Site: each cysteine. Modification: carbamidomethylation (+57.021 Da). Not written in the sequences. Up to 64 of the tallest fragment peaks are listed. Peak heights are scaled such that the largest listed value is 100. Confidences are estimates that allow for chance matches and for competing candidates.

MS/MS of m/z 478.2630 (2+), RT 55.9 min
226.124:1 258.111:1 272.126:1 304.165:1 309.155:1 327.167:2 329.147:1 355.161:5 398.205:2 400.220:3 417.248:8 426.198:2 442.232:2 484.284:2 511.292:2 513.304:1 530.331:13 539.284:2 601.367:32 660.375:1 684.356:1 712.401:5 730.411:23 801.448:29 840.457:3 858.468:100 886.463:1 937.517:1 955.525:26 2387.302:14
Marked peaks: 304.165 = y2, 327.167 = a4, 355.161 = b4, 398.205 = a5, 400.220 = y3-NH3, 417.248 = y3, 426.198 = b5, 511.292 = a6, 513.304 = y4-NH3, 530.331 = y4, 539.284 = b6, 601.367 = y5, 712.401 = y6-H2O, 730.411 = y6, 955.525 = precursor
Rank 1: GAPEAIIER
Confidence: probable
Could also be: GPAEAIIER (outside chance)
These differ by one swap of neighbours.
Molecular formula: C41H70N12O14
Error: -2.1 ppm
Share of listed intensity explained: 44%
Backbone bonds with an ion: 5 of 8
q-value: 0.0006

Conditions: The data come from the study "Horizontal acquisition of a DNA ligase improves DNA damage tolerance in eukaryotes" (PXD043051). The sample material stems from Adineta vaga. Experimental condition: material: whole animal soluble protein extract. Enzyme: trypsin. The measurements were made on timsTOF Pro.